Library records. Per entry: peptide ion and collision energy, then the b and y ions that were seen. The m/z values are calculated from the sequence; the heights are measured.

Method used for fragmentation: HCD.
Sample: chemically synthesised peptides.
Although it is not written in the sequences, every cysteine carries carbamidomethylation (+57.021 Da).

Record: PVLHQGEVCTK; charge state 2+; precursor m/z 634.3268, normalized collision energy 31
<peaks>
147.113, 0.34 (y1)
197.128, 1.00 (b2)
248.160, 0.34 (y2)
310.213, 0.46 (b3)
408.191, 0.47 (y3)
447.271, 0.26 (b4)
479.724, 0.88 (y8++)
507.260, 0.27 (y4)
536.266, 0.79 (y9++)
575.330, 0.14 (b5)
585.800, 0.31 (y10++)
693.324, 0.84 (y6)
761.394, 0.09 (b7)
821.382, 0.76 (y7)
860.462, 0.28 (b8)
958.441, 0.99 (y8)
1020.493, 0.10 (b9)
1071.525, 0.54 (y9)
</peaks>

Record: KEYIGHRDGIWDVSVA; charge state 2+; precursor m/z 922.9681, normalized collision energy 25
<peaks>
189.123, 0.05 (y2)
258.145, 0.06 (b2)
276.155, 0.03 (y3)
375.224, 0.04 (y4)
421.208, 0.08 (b3)
490.251, 0.02 (y5)
534.292, 0.12 (b4)
585.307, 0.04 (b10++)
591.314, 0.04 (b5)
676.330, 0.04 (y6)
678.346, 0.12 (b11++)
712.868, 0.02 (y13++)
728.373, 0.06 (b6)
735.860, 1.00 (b12++)
785.394, 0.92 (b13++)
794.399, 0.11 (y14++)
828.910, 0.82 (b14++)
846.436, 0.02 (y8)
858.921, 0.12 (y15++)
878.444, 0.94 (b15++)
884.474, 0.06 (b7)
999.501, 0.13 (b8)
1117.564, 0.05 (y10)
1169.606, 0.08 (b10)
1254.623, 0.05 (y11)
1311.644, 0.09 (y12)
1355.686, 0.02 (b11)
1424.728, 0.02 (y13)
</peaks>

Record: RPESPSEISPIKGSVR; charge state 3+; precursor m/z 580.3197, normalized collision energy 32
<peaks>
175.119, 0.10 (y1)
254.161, 0.04 (b2)
273.672, 0.06 (y5++)
284.148, 0.02 (b5++)
327.664, 0.01 (b6++)
330.214, 0.03 (y6++)
361.219, 0.02 (y3)
378.740, 0.68 (y7++)
392.185, 0.09 (b7++)
418.241, 0.40 (y4)
422.256, 0.43 (y8++)
448.727, 0.07 (b8++)
470.236, 0.09 (b4)
478.798, 0.13 (y9++)
492.243, 0.19 (b9++)
540.770, 0.02 (b10++)
543.319, 0.02 (y10++)
546.336, 0.48 (y5)
635.362, 0.03 (y12++)
654.321, 0.15 (b6)
659.420, 0.17 (y6)
678.878, 0.05 (y13++)
733.386, 0.01 (b14++)
743.399, 0.02 (y14++)
756.473, 0.87 (y7)
782.920, 0.02 (b15++)
783.363, 1.00 (b7)
791.925, 0.06 (y15++)
843.505, 0.39 (y8)
896.447, 0.26 (b8)
956.589, 0.03 (y9)
983.479, 0.34 (b9)
1085.631, 0.02 (y10)
1193.616, 0.05 (b11)
</peaks>

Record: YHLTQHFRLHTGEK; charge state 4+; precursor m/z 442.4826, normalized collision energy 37
<peaks>
147.113, 0.38 (y1)
276.155, 0.07 (y2)
301.130, 1.00 (b2)
333.177, 0.26 (y3)
375.537, 0.08 (y9+++)
414.214, 0.20 (b3)
420.738, 0.04 (y7++)
434.225, 0.36 (y4)
451.906, 0.02 (y11+++)
494.272, 0.20 (y8++)
515.261, 0.04 (b4)
542.278, 0.04 (b8++)
562.802, 0.23 (y9++)
571.283, 0.07 (y5)
626.831, 0.06 (y10++)
643.320, 0.04 (b5)
677.355, 0.20 (y11++)
684.367, 0.04 (y6)
733.897, 0.04 (y12++)
840.469, 0.06 (y7)
987.537, 0.10 (y8)
1124.596, 0.06 (y9)
</peaks>

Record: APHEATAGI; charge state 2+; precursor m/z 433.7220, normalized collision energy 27
<peaks>
132.102, 0.90 (y1)
189.123, 1.00 (y2)
260.160, 0.07 (y3)
368.175, 0.08 (b8++)
435.199, 0.14 (b4)
506.236, 0.18 (b5)
607.283, 0.32 (b6)
678.321, 0.36 (b7)
735.342, 1.00 (b8)
</peaks>

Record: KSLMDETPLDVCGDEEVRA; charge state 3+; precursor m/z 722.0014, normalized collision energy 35
<peaks>
216.134, 0.03 (b2)
246.156, 0.23 (y2)
329.218, 0.05 (b3)
345.224, 0.25 (y3)
451.718, 0.06 (b8++)
460.259, 0.08 (b4)
468.198, 0.19 (y8++)
474.267, 0.17 (y4)
565.774, 0.04 (b10++)
575.286, 0.12 (b5)
603.310, 0.38 (y5)
680.314, 0.05 (y12++)
704.328, 0.26 (b6)
718.337, 0.22 (y6)
775.358, 1.00 (y7)
805.376, 0.61 (b7)
935.389, 0.88 (y8)
1015.513, 0.08 (b9)
1034.457, 0.15 (y9)
1130.540, 0.35 (b10)
1149.484, 0.14 (y10)
1229.608, 0.08 (b11)
</peaks>

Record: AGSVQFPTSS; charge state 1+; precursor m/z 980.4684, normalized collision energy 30
<peaks>
216.098, 0.07 (b3)
315.166, 0.28 (b4)
391.182, 1.00 (y4)
443.225, 0.25 (b5)
538.251, 0.73 (y5)
590.293, 0.41 (b6)
</peaks>

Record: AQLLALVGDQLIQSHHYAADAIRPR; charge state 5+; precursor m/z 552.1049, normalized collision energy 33
<peaks>
175.119, 0.12 (y1)
200.103, 0.77 (b2)
272.172, 0.12 (y2)
306.701, 0.46 (y5++)
313.187, 0.38 (b3)
390.544, 0.03 (y10+++)
426.271, 0.12 (b4)
428.273, 0.04 (y3)
435.251, 0.13 (y8++)
436.230, 0.09 (y11+++)
465.241, 0.18 (y12+++)
497.308, 0.33 (b5)
507.927, 0.17 (y13+++)
516.783, 0.28 (y9++)
545.622, 0.76 (y14+++)
583.317, 0.48 (y15+++)
585.312, 0.53 (y10++)
610.392, 0.26 (b6)
612.394, 0.22 (y5)
626.003, 0.10 (y16+++)
653.842, 0.36 (y11++)
664.345, 0.23 (y17+++)
683.352, 0.79 (y18+++)
697.358, 0.91 (y12++)
716.375, 0.32 (y19+++)
761.387, 0.92 (y13++)
777.749, 0.04 (y21+++)
817.929, 1.00 (y14++)
869.495, 0.08 (y8)
874.471, 0.45 (y15++)
938.500, 0.12 (y16++)
1015.545, 0.05 (b19++)
1024.525, 0.28 (y18++)
1032.558, 0.05 (y9)
1074.059, 0.05 (y19++)
</peaks>

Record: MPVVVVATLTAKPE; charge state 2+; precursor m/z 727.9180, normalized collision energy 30
<peaks>
229.101, 0.13 (b2)
245.113, 1.00 (y2)
328.169, 0.83 (b3)
373.208, 0.21 (y3)
427.237, 0.54 (b4)
444.245, 0.12 (y4)
526.306, 0.39 (b5)
545.293, 0.13 (y5)
625.374, 0.18 (b6)
658.377, 0.07 (y6)
696.411, 0.12 (b7)
759.425, 0.19 (y7)
797.459, 0.06 (b8)
830.462, 0.31 (y8)
929.530, 0.43 (y9)
1011.591, 0.04 (b10)
1028.599, 0.38 (y10)
1082.628, 0.06 (b11)
1127.667, 0.24 (y11)
1226.735, 0.10 (y12)
1323.788, 0.05 (y13)
</peaks>

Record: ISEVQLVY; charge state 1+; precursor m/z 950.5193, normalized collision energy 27
<peaks>
182.081, 0.03 (y1)
201.123, 0.08 (b2)
281.150, 0.04 (y2)
330.166, 0.29 (b3)
394.234, 0.01 (y3)
429.234, 0.36 (b4)
557.293, 1.00 (b5)
670.377, 0.71 (b6)
769.445, 0.23 (b7)
</peaks>

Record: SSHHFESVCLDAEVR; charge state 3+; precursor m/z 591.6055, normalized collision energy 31
<peaks>
175.071, 0.02 (b2)
175.119, 0.12 (y1)
274.187, 0.30 (y2)
298.632, 0.03 (b5++)
312.130, 0.05 (b3)
351.693, 0.03 (y6++)
363.154, 0.16 (b6++)
403.230, 0.09 (y3)
406.670, 0.30 (b7++)
431.708, 0.08 (y7++)
449.189, 0.19 (b4)
456.204, 0.10 (b8++)
474.267, 0.52 (y4)
536.219, 0.12 (b9++)
589.294, 1.00 (y5)
592.761, 0.02 (b10++)
596.258, 0.14 (b5)
650.275, 0.02 (b11++)
702.378, 0.67 (y6)
725.300, 0.22 (b6)
731.343, 0.01 (y12++)
812.332, 0.26 (b7)
862.409, 0.83 (y7)
911.401, 0.17 (b8)
961.477, 0.05 (y8)
1048.509, 0.05 (y9)
1071.431, 0.09 (b9)
</peaks>

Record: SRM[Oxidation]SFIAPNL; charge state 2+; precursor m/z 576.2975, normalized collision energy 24
<peaks>
132.102, 0.02 (y1)
246.145, 0.03 (y2)
343.198, 0.70 (y3)
405.202, 0.04 (b7++)
414.235, 0.17 (y4)
453.729, 0.06 (b8++)
510.750, 0.04 (b9++)
625.276, 0.03 (b5)
738.360, 0.26 (b6)
809.397, 1.00 (b7)
908.455, 0.02 (y8)
1020.493, 0.05 (b9)
</peaks>